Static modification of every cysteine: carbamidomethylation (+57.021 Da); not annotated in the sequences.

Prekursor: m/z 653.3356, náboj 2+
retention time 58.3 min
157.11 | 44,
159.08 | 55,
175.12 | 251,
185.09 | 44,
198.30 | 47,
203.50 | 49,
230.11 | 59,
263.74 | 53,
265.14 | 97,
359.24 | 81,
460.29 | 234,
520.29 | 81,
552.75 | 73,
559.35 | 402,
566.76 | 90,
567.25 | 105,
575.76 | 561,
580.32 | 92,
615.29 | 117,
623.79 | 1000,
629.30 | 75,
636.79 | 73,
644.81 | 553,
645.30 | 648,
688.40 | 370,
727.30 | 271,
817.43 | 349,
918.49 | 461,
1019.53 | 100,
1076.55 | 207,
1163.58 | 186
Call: AASGTTEEVTALR
Estimated probability: 0.99
Modifications: none; Formula: C53H92N16O22; Monoisotopic mass: 1304.6572 Da; Mass error: -0.4 ppm; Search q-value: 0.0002; Measured neutral mass: 1304.657 Da
Ions assigned:
ion	m/z
y1-H2O	157.11
y1	175.12
b3	230.11
y3	359.24
y4	460.29
y5	559.35
y6	688.40
y7	817.43
y8	918.49
y9	1019.53
y10	1076.55
y11	1163.58

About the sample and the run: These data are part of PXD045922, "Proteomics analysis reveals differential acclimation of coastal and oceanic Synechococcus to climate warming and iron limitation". Enzyme used for proteolysis: trypsin. These spectra were measured on Q Exactive.